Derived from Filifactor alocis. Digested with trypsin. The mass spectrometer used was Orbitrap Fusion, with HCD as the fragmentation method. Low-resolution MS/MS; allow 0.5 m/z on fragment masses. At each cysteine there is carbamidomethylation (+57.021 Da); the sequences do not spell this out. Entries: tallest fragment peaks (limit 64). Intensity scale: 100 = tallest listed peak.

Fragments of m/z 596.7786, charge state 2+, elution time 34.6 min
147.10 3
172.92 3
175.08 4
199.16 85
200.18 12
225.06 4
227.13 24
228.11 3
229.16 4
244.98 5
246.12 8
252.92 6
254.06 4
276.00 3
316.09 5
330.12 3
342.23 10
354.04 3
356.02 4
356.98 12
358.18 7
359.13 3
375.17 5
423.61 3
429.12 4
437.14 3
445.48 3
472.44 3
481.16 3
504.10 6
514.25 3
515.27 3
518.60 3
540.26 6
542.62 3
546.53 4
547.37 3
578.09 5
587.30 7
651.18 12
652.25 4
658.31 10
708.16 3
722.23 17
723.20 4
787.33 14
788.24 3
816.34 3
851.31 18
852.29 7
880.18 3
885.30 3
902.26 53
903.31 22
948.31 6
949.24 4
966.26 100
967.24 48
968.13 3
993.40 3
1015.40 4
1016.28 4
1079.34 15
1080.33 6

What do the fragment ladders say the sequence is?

The precursor at m/z 596.7786 with charge 2+ has a neutral mass of 1191.543 Da.

y series read C-terminus first; origin at water plus a proton (19.018):
y1 175.08: +156.06 = R
y2 246.12: +71.04 = A
y3 375.17: +129.05 = E
y4 504.10: +128.93 = E
y5 651.18: +147.08 = a gap consistent with F, or M(+15.99)
y6 722.23: +71.05 = A
y7 851.31: +129.08 = E
y8 966.26: +114.95 = D
y9 1079.34: +113.08 = L/I
Remainder from the last y ion to MH+: 113.21 = L/I

Here is the b series, read from the N-terminus and starting from a proton (1.007):
b2 227.13: +226.12 = a gap that may be E + P, or L/I + L/I (this step gives no order)
b3 342.23: +115.10 = D

What the steps support is LLDEA{147.08}EEAR; they leave the rest open. Mass does not tell L from I, so L stands for either.

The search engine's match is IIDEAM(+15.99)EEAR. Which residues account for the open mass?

M(+15.99) weighs 147.035, for the gap of 147.08.
Peptide mass: 1191.544 Da (calculated).

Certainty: 99%
Matched peaks:
175.08: y1
199.16: a2
227.13: b2
246.12: y2
342.23: b3
375.17: y3
504.10: y4
514.25: a5
651.18: y5
652.25: y5+i
722.23: y6
723.20: y6+i
851.31: y7
852.29: y7+i
948.31: y8-18
966.26: y8
967.24: y8+i
1079.34: y9
1080.33: y9+i